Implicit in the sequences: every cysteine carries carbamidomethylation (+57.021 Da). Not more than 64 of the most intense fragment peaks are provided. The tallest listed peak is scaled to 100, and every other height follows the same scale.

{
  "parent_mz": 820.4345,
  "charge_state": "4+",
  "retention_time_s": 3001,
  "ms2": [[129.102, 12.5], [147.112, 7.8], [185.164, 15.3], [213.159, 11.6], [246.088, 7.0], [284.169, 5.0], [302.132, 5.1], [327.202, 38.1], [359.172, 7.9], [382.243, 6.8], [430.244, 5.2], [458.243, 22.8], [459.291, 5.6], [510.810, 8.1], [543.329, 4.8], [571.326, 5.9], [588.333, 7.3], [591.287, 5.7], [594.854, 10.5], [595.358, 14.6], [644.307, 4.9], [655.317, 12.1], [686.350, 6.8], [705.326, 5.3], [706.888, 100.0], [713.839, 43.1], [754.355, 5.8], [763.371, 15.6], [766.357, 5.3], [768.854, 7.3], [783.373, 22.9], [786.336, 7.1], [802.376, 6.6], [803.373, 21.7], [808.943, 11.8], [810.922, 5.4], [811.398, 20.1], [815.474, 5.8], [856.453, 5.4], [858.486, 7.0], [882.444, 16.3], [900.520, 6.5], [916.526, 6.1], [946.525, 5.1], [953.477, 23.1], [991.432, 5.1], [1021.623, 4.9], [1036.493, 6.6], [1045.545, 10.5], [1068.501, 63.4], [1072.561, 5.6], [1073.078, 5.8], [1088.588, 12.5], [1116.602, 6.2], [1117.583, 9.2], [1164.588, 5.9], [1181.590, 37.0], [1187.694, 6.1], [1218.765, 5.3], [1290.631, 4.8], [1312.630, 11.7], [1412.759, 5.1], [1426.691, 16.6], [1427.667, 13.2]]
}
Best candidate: [+43.0058]-NSQVNAVTVLTLLDKLVNMLDAVQENQHK selected as M+1
How sure: 75%
Alternative assignments: [+43.0058]-NSQVN[+0.9840]AVTVLTLLDKLVNMLDAVQENQHK (prob. 5%)
Protein: Caveolae-associated protein 2 (CAVIN2, O95810)
Taxon: Homo sapiens
Annotated peaks, assuming the first: y1-H2O at 129.102, y1 at 147.112, y2 at 284.169, internal-LVN at 327.202, internal-NML at 359.172, internal-LVNM at 458.243, y5 at 655.317, y12-NH3++ at 705.326, y12++ at 713.839, y13-H2O++ at 754.355, y13++ at 763.371, y6-NH3 at 766.357, y6 at 783.373, y14-H2O++ at 810.922, y14-NH3++ at 811.398, y7 at 882.444, y8 at 953.477, y18-H2O++ at 1045.545, y9 at 1068.501, y10 at 1181.590, y11 at 1312.630, y12 at 1426.691

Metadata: Taxon: Homo sapiens. Tandem mass spectra were obtained by HCD.